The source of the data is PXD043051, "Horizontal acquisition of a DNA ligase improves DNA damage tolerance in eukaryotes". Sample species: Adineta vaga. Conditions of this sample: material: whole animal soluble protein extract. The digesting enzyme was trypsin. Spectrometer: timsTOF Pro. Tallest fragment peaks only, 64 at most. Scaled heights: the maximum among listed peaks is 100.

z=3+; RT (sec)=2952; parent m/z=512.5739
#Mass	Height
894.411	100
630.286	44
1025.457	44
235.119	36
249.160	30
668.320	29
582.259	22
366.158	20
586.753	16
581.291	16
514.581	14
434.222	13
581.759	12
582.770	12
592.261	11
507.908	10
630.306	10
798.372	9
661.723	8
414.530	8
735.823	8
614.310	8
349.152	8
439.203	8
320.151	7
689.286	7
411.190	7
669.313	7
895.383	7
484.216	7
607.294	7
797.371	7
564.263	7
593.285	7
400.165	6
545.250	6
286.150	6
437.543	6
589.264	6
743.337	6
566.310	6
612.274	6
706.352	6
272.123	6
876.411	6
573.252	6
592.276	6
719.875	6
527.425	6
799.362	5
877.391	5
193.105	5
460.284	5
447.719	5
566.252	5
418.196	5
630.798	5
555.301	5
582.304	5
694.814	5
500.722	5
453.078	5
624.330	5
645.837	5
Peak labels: 434.222 = y3, 581.291 = y4, 668.320 = y5, 797.371 = y6, 894.411 = y7, 447.719 = y7++, 1025.457 = y8, 581.759 = y9++, 630.286 = y10++, 564.263 = y4-NH3, 876.411 = y7-H2O, 877.391 = y7-NH3, 439.203 = y7-NH3++, 573.252 = y9-NH3++, 249.160 = a2, 235.119 = int. PH, 366.158 = int. PHM, 589.264 = int. PESFQ, 592.261 = int. PHMPE
Candidates:
1. YIPHMPESFQMR: 0.99
Mods: none
Formula: C69H102N18O18S2
Calculated mass: 1534.7061 Da
Precursor error: -4.0 ppm
Bonds covered: 8 of 11
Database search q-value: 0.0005
Protein: Sodefrin repeats A (B3VZZ2)
Location: 1419-1430
Observed mass: 1534.700 Da